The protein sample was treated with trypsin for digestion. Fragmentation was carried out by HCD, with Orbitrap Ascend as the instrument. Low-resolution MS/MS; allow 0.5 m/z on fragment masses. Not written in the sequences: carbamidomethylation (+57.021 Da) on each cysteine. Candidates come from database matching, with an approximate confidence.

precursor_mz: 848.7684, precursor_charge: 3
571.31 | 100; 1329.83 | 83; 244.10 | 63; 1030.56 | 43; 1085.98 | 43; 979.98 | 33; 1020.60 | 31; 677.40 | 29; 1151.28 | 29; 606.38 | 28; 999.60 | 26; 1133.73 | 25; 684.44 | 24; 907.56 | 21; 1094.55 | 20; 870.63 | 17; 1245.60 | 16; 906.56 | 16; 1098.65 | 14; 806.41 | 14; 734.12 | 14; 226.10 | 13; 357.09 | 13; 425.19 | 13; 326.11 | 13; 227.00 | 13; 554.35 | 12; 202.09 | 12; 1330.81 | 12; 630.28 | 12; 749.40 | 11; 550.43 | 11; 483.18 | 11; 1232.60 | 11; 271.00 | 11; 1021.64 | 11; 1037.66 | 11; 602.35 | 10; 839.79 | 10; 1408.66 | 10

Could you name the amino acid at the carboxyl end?
Arginine, symbol R.

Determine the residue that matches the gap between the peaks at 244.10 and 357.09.
The residue mass of leucine or isoleucine (L/I) is 113.08, which matches the gap of 112.99.

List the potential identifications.
DQLQTFSEEHPVLLTEAPLNPR[Label:13C(6)15N(4)] (prob. 99%)

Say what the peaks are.
b2-H2O: 226.10
b2: 244.10
b3: 357.09
y5: 606.38
y6: 677.40
y13++: 734.12
y7: 806.41
y16++: 906.56
y8: 907.56
y17++: 979.98
y9: 1020.60
y9 13C: 1021.64
y18++: 1030.56
y19++: 1094.55
y10: 1133.73
y20++: 1151.28
y11: 1232.60
y12: 1329.83
y12 13C: 1330.81

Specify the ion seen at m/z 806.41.
The ion observed at m/z 806.41 is y7. It represents the last 7 residues (EAPLNPR), charge 1+.